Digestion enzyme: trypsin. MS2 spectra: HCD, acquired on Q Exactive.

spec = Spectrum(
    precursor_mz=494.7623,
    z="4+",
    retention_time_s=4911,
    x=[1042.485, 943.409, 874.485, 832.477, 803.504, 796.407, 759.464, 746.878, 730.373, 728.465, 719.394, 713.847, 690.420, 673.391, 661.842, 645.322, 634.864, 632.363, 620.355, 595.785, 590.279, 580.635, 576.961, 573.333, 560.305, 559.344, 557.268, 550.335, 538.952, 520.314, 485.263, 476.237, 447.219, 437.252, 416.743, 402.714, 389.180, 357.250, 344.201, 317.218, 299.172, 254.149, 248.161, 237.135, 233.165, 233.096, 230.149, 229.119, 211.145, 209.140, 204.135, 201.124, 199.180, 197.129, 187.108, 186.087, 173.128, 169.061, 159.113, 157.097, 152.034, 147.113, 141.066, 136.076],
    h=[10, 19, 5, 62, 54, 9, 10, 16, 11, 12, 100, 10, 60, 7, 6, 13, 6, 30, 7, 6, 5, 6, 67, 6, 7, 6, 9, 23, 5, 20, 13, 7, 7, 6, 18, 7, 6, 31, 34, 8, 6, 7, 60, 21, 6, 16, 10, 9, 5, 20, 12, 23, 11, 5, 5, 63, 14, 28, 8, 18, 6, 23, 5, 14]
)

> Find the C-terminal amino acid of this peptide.
The residue is lysine (K).

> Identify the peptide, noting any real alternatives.
1) HVSILHVEQELRGDDTK, near certain, 99%

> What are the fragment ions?
147.113  y1
248.161  y2
402.714  y7²⁺
595.785  y10²⁺
645.322  y11²⁺
713.847  y12²⁺
476.237  y12³⁺
580.635  y15³⁺
237.135  b2
437.252  b4
550.335  b5
344.201  b6²⁺
576.961  b15³⁺
230.149  y2-H2O
209.140  a2
Probable co-eluting peptide: GVISSDILGK, charge 2, m/z 494.79; its peaks: b2 157.097, y2 204.135, y3 317.218, y6 632.363, y7 719.394, y8 832.477